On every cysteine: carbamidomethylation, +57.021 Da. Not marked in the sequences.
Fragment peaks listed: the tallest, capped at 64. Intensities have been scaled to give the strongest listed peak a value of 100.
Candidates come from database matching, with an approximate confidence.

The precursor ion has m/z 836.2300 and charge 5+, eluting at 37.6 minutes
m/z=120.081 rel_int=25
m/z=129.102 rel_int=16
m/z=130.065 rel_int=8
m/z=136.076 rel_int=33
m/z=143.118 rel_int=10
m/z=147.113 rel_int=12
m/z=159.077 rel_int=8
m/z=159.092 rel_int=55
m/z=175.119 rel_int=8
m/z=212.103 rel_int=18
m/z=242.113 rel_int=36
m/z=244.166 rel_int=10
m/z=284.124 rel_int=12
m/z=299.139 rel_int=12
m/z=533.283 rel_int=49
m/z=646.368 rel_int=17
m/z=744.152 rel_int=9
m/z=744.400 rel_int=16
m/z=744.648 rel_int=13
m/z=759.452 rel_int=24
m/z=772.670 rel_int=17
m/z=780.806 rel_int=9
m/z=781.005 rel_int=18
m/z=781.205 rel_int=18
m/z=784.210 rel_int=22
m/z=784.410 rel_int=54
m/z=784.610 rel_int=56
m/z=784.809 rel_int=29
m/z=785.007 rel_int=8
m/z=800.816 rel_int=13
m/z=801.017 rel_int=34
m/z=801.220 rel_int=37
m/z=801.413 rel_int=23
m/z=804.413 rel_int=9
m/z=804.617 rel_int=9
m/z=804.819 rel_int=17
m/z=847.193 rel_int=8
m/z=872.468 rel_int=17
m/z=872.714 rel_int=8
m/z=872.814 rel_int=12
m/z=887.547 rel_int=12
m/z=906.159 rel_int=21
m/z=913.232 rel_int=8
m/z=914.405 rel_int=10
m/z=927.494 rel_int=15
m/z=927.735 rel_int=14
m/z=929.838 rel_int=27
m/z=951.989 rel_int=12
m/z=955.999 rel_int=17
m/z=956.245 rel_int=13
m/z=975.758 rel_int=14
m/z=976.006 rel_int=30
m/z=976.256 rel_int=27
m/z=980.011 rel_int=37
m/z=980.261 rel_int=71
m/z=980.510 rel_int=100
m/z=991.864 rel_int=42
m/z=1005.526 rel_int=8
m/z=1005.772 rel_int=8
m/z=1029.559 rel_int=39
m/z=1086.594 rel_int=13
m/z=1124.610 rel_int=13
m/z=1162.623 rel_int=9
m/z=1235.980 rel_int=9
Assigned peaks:
784.610 → y32^5 13C
159.092 → W immonium
784.410 → y32^5
533.283 → y4
991.864 → y23+++
1029.559 → y24+++
242.113 → b3-H2O
136.076 → Y immonium
784.809 → y32^5 13C2
929.838 → y22+++
120.081 → F immonium
759.452 → y6
906.159 → y21+++
804.819 → y33^5 13C
646.368 → y5
872.468 → y20+++
1124.610 → y27+++
887.547 → y7
804.617 → y33^5
175.119 → y1
785.007 → y32^5 13C3
159.077 → b2
Potential peptides:
1. ASTPNGYDN(+0.98)GIIWATWKTRWYSMKKTTMKIIPFNR (tentative, 40%)
2. ASTPN(+0.98)GYDNGIIWATWKTRWYSMKKTTMKIIPFNR (tentative, 40%)
3. ASTPNGYDNGIIWATWKTRWYSMKKTTMKIIPFNR via the M+1 peak (speculative, 10%)
Species: Homo sapiens

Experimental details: Biological source: Homo sapiens. Experimental condition: material: blood plasma; clinical group: obesity; extract: undepleted plasma digest. The protein sample was treated with trypsin for digestion. Ion dissociation was performed by HCD.